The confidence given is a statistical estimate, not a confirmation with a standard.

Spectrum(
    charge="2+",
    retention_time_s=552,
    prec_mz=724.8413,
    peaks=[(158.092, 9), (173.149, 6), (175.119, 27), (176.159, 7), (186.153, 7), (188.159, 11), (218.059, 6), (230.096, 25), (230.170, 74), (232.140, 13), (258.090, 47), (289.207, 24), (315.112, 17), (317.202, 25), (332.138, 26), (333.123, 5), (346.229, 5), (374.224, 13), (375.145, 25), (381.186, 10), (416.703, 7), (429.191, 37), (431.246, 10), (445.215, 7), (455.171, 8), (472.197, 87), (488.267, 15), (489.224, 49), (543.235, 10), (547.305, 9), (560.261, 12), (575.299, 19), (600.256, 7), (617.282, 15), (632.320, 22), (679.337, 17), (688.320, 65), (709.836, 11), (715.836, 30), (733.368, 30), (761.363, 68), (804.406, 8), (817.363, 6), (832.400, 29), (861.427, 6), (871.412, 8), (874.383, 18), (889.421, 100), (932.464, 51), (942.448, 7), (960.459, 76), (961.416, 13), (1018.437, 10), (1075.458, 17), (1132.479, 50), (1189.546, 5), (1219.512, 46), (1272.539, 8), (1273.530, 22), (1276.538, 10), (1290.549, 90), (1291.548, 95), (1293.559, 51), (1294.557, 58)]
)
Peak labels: {"y1": 175.119, "y2": 232.140, "y4": 489.224, "y5": 560.261, "y6": 617.282, "y7": 688.320, "y8": 817.363, "y9": 874.383, "y10": 961.416, "y11": 1018.437, "y12": 1075.458, "y13": 1132.479, "b1": 317.202, "b2": 374.224, "b3": 431.246, "b4": 488.267, "b5": 575.299, "b6": 632.320, "b7": 761.363, "b8": 832.400, "b9": 889.421, "b10": 960.459, "y1-NH3": 158.092, "y3-NH3": 375.145, "y4-NH3": 472.197, "y5-NH3": 543.235, "y6-NH3": 600.256, "b9-H2O": 871.412, "b10-H2O": 942.448, "a1": 289.207, "a2": 346.229, "a5": 547.305, "a7": 733.368, "a8": 804.406, "a9": 861.427, "a10": 932.464, "precursor-H2O^2": 715.836, "C[Carbamidomethyl]G internal": 218.059, "PC[Carbamidomethyl]-CO internal": 230.096, "PC[Carbamidomethyl] internal": 258.090, "PC[Carbamidomethyl]G internal": 315.112, "tag ion": 230.170}
Plausible peptides:
#1 [TMT6plex]-SGGGSGEAGAPC[Carbamidomethyl]GR (secure, 99%)
Theoretical neutral mass: 1447.6677 Da
Mass error: +0.3 ppm
Explained intensity: 68%
Bonds covered: 12 of 13
Source protein: Synaptotagmin III, isoform CRA_a (Syt3, A6JAN7)
Protein positions: 287-300
Species: Rattus norvegicus
Observed mass: 1447.668 Da
Order not shown by the fragments: P11-C12

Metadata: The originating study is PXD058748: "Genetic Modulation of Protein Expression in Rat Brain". Sample origin: Rattus norvegicus. Proteolysis: trypsin. How were the spectra acquired? On Orbitrap Fusion, using HCD.